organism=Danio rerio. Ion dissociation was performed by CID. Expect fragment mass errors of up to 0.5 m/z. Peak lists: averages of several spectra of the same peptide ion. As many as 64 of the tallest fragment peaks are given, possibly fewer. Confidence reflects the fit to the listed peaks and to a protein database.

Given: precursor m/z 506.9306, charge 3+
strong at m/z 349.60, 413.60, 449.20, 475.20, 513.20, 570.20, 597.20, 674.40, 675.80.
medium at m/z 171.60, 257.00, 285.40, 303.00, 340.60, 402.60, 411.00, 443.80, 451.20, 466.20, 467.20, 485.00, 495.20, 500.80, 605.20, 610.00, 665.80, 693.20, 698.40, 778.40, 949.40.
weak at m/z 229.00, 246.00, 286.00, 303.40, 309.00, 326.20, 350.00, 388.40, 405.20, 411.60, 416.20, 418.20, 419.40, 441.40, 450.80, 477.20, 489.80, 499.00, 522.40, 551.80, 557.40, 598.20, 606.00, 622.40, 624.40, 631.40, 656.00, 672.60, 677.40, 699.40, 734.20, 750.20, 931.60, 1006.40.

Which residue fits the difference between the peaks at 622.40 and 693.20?
The gap comes to 70.80. The residue that fits is alanine (A), residue mass 71.04.

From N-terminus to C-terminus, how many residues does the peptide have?
Its length is 18 residues.

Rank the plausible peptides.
{"GNPGPAGAAGAQGPIGAR": "99%"}

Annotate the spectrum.
y16++ (674.40) | y6 (570.20) | b12++ (475.20) | y5 (513.20) | y10++ (449.20) | y14++ (597.20) | y9++ (413.60) | y7++ (349.60) | y11++ (485.00) | y7 (698.40) | b9 (693.20) | b11++ (411.00) | y3 (303.00) | b12-H2O++ or a6 (466.20) | b8-NH3 (605.20) | y5++ (257.00) | b12 (949.40) | b17++ (672.60) | b13 (1006.40) | y2-NH3 (229.00) | b4-NH3 (309.00) | y3-NH3 or y6++ (286.00) | y7 13C (699.40) | y4 (416.20) | b4 (326.20) | b10 (750.20) | b8 (622.40) | y2 (246.00)